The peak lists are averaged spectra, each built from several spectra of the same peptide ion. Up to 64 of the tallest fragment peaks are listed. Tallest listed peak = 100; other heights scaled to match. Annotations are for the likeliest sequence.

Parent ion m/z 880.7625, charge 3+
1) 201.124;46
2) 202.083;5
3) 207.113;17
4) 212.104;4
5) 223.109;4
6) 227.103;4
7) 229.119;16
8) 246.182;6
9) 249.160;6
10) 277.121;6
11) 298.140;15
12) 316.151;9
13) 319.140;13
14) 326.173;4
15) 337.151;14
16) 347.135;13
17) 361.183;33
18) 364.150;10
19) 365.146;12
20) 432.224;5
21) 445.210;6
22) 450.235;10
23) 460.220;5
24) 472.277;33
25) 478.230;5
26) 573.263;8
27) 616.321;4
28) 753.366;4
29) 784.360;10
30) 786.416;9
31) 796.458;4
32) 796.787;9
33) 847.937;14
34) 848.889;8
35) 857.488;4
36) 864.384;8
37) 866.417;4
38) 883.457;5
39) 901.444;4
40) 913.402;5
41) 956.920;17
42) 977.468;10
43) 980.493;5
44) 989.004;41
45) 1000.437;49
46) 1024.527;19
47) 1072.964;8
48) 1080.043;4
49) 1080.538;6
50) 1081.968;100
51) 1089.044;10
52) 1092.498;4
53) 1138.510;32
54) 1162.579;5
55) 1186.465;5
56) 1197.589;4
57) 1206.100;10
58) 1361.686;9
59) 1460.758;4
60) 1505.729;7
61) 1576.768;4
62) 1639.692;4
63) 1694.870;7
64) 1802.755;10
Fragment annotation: y2 at 246.182, y4 at 472.277, y6 at 786.416, y7 at 901.444, b2 at 229.119, b3 at 316.151, y9-H2O at 1197.589, y16-H2O++ at 980.493, y18-H2O++ at 1080.538, b3-H2O at 298.140, b4-H2O at 445.210, a2 at 201.124, int PEV at 326.173, int SFE at 364.150, int PNAPHV at 616.321
Plausible peptides:
  DISFEAPNAPHVFQK[+58.0055]DWQPEVK (0.90)
PTMs: carboxymethylation on K15; Elemental formula: C121H174N30O37; Share of listed intensity explained: 23%; Bond coverage: 6 of 21; From protein: Protein-export protein SecB (secB, P0AG86); Protein's organism: Escherichia coli; Residues the ladder does not order: D1-I2, F4-K15, W17-Q18, P19-E20, V21-K22

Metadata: The sample comes from Escherichia coli. Fragment ions were generated by HCD.